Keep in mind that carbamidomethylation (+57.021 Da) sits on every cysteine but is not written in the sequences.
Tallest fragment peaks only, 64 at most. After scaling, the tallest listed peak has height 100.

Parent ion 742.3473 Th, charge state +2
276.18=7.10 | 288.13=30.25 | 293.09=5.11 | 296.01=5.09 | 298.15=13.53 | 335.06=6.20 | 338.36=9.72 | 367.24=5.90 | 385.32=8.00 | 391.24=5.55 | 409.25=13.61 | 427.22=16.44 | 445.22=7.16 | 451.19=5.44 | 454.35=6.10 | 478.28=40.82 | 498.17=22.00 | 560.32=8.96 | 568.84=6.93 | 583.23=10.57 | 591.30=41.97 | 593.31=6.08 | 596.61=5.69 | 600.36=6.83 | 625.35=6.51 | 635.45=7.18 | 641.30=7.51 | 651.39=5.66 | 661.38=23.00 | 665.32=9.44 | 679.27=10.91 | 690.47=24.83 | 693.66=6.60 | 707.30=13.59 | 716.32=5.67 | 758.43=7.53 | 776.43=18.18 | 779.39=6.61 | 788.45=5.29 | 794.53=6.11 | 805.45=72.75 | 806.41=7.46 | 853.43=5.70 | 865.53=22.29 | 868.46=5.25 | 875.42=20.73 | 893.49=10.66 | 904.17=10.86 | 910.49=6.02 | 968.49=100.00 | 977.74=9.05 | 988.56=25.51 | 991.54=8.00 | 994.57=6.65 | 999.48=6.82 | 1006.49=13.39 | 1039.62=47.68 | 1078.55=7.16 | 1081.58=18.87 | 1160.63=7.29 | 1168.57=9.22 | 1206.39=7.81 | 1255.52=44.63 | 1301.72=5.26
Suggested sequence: EVSEAYDVLSDEK (confidence 0.99)
Intensity explained: 67%; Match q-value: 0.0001; From protein: Chaperone protein DNAj, putative (CGC20_19020, A0A3S7XC21); Location: 49-61; Order not shown by the fragments: E1-V2, E12-K13
Fragment annotation:
mz,ion
968.49,y8
805.45,y7
1039.62,y9
1255.52,y11
591.30,y5
478.28,y4
288.13,a3
988.56,b9-H2O
690.47,y6
661.38,b6-H2O
498.17,b5-H2O
875.42,b8-H2O
776.43,b7-H2O
427.22,b4-H2O
298.15,b3-H2O
1006.49,b9
679.27,b6
893.49,b8
1168.57,y10
806.41,y7 isotope
445.22,b4
276.18,y2
651.39,a6
391.24,y3
788.45,y7-NH3

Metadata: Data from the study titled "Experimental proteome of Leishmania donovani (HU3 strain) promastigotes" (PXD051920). The sample was obtained from Leishmania donovani. Protease: trypsin. Source instrument: LTQ Orbitrap Velos. Low-resolution MS/MS; allow 0.5 m/z on fragment masses.